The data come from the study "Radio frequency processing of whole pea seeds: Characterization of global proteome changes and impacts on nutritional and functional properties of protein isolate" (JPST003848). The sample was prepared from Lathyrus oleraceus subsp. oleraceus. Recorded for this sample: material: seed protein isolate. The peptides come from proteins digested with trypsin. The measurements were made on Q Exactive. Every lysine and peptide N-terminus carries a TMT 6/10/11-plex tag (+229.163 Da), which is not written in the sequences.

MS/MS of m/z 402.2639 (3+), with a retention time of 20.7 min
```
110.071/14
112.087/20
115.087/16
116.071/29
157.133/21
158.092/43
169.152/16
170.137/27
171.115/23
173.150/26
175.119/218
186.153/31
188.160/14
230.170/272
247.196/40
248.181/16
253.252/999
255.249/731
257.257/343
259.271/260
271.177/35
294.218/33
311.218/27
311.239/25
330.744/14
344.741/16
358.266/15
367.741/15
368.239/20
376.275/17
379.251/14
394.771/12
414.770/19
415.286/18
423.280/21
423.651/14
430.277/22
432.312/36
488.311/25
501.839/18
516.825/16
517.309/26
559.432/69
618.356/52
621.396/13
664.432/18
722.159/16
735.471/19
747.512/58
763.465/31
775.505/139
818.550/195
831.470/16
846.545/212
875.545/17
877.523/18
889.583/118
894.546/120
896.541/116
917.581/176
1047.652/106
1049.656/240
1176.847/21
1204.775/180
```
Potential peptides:
1. KTSAAIR, probability 99%
Mass error: -0.5 ppm; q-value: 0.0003; Observed mass: 1203.770 Da
Peaks accounted for:
  112.087 immonium R-NH3
  158.092 y1-NH3
  175.119 y1
  230.170 whole tag
  271.177 y2-NH3
  294.218 b1^2
  344.741 b2^2
  379.251 b3-H2O^2
  414.770 b4-H2O^2
  430.277 y4
  517.309 y5
  559.432 a1
  618.356 y6
  747.512 a3
  775.505 b3
  818.550 a4
  846.545 b4
  889.583 a5
  917.581 b5
  1204.775 p